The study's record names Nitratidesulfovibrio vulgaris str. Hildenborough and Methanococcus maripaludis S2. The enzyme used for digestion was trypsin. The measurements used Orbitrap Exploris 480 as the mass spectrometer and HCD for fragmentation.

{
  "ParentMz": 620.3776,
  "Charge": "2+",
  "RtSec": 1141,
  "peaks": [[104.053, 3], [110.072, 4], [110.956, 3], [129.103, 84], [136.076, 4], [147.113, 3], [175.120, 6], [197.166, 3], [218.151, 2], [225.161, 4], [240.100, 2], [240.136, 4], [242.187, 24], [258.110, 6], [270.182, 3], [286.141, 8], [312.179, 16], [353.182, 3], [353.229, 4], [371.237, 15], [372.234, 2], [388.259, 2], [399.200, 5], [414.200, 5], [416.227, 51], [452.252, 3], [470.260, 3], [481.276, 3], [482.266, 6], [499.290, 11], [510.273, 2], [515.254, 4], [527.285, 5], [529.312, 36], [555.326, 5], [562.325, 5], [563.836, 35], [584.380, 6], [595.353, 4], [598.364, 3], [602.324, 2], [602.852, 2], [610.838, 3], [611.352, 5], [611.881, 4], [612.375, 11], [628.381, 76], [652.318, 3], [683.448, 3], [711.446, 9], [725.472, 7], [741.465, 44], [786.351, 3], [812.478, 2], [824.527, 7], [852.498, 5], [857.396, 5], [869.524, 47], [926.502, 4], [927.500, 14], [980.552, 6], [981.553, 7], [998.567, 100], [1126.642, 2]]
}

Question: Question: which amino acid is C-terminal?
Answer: That is arginine (R).

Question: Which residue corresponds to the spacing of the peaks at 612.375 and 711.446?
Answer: The interval measures 99.071 and matches valine (V), residue mass 99.068.

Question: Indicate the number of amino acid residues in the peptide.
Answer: Its length is 11 residues.

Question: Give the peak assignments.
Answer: 175.120 y_1 +R, 416.227 y_4 +PSG, 529.312 y_5 +L, 628.381 y_6 +V, 741.465 y_7 +I, 371.237 y_7^2+, 869.524 y_8 +Q, 998.567 y_9 +E, 563.836 y_10^2+ +K, 242.187 b_2 +LK, 499.290 b_4 +EQ, 612.375 b_5 +I, 711.446 b_6 +V, 824.527 b_7 +L, 399.200 y_4-NH3, 611.352 y_6-NH3, 852.498 y_8-NH3, 980.552 y_9-H2O, 555.326 y_10-NH3^2+, 225.161 b_2-NH3, 481.276 b_4-H2O, 482.266 b_4-NH3, 595.353 b_5-NH3, 584.380 a_5, 683.448 a_6, 240.100 internal EQ-H2O, 258.110 internal EQ, 470.260 internal EQIV, 981.553 y_9-H2O M+1

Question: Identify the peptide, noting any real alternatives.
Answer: LKEQIVLPSGR
Conf.: 0.99